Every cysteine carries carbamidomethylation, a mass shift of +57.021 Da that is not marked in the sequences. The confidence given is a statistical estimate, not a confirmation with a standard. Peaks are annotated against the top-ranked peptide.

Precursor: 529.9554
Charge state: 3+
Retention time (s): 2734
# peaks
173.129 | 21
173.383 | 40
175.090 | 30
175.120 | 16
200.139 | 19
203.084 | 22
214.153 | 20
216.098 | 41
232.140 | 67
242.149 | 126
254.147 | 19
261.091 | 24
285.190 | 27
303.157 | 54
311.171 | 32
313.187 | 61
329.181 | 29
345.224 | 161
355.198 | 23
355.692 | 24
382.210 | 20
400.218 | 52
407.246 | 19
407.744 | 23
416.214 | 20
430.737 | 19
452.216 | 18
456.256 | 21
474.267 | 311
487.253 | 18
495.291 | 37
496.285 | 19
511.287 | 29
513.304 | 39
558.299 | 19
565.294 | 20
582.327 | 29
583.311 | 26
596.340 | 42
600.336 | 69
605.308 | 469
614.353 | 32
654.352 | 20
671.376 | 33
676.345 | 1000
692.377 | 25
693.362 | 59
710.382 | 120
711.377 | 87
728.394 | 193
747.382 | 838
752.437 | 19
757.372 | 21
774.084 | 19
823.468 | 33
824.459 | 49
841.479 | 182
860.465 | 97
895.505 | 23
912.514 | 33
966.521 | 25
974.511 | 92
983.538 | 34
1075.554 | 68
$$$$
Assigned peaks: y1 = 175.12, y2 = 232.14, y3 = 345.22, y4 = 474.27, y5 = 605.31, y5++ = 303.16, y6 = 676.35, y7 = 747.38, y8 = 860.47, y8++ = 430.74, y9 = 974.51, y10 = 1075.55, b3 = 242.15, b4 = 313.19, b5 = 400.22, b6 = 513.30, b7 = 614.35, b8 = 728.39, b9 = 841.48, b10 = 912.51, y4-H2O = 456.26, b5-H2O = 382.21, b6-H2O = 495.29, b7-H2O = 596.34, b8-H2O = 710.38, b8-NH3 = 711.38, b9-H2O = 823.47, b9-NH3 = 824.46, b11-NH3 = 966.52, a3 = 214.15, a4 = 285.19, internal AM-CO = 175.09, internal AM = 203.08, internal TN = 216.10, internal ME = 261.09, internal LTN-H2O = 311.17, internal LTN = 329.18, internal SLTN = 416.21
Match: AGIASLTNIAAMELGR 0.99
Formula: C67H118N20O22S
Intensity explained: 87%
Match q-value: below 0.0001
Protein match: Putative short-chain type dehydrogenase/reductase (FEAC_14920, A0A0D8FTW6)
Location: 176-191
Measured neutral mass: 1586.844 Da
Order not shown by the fragments: A1-I3

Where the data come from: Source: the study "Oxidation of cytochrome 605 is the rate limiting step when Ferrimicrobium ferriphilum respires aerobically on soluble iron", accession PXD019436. Sample: Ferrimicrobium acidiphilum DSM 19497. Experimental condition: strain: DSM 19497; material: cells. The protease here was trypsin. Mass spectrometer Orbitrap Fusion, fragmentation HCD.